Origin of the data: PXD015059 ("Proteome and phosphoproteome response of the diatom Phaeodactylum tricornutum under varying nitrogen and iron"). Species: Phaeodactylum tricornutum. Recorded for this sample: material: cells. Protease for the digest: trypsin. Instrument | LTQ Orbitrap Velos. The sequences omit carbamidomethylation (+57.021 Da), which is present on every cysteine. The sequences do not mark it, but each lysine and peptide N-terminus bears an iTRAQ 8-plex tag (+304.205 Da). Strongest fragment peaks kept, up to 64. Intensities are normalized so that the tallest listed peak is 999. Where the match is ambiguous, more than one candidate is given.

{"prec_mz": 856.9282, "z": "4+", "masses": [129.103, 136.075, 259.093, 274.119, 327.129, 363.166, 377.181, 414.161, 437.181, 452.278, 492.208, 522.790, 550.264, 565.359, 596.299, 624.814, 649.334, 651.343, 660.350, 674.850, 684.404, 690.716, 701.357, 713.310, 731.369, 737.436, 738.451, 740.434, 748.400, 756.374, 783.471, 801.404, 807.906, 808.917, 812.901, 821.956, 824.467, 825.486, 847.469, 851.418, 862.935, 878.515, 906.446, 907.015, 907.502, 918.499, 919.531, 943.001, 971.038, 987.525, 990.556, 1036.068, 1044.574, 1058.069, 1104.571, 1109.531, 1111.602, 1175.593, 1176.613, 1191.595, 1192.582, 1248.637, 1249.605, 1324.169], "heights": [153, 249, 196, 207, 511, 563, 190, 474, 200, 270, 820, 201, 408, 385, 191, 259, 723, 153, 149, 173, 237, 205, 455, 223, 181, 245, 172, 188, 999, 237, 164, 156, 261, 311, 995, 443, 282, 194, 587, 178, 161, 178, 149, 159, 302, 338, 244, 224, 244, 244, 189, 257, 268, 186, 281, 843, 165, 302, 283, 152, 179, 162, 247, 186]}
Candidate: FITASYGM[+15.9949]GVNYVSPNDIADAAVVVLM[+15.9949]DR (confidence 99%)
PTMs: oxidation on M8 and oxidation on M27 | Formula: C144[13C]7H238N37[15N]O48S2 | Bonds covered: 18 of 28 | Protein match: NAD(P)-binding domain-containing protein (PTTT1_LOCUS31397, A0A8J9SAC1) | Residues: 207-235 | Taxon: Phaeodactylum tricornutum | Order not shown by the fragments: T3-A4, V10-V13, P15-I18, D20-A21, M27-R29
Fragment annotation: {"y3": 437.181, "y4": 550.264, "y5": 649.334, "y6": 748.400, "y7": 847.469, "y8": 918.499, "y10": 1104.571, "y11": 1175.593, "y15 2+": 807.906, "y16 2+": 851.418, "b1": 452.278, "b2": 565.359, "b4": 737.436, "b5": 824.467, "b6": 987.525, "b7": 1044.574, "b8": 1191.595, "b9": 1248.637, "y6-CH4SO": 684.404, "y6-NH3": 731.369, "y7-CH4SO": 783.471, "y11-CH4SO": 1111.602, "internal PND": 327.129, "internal VNY": 377.181, "internal SPND": 414.161, "Y immonium": 136.075}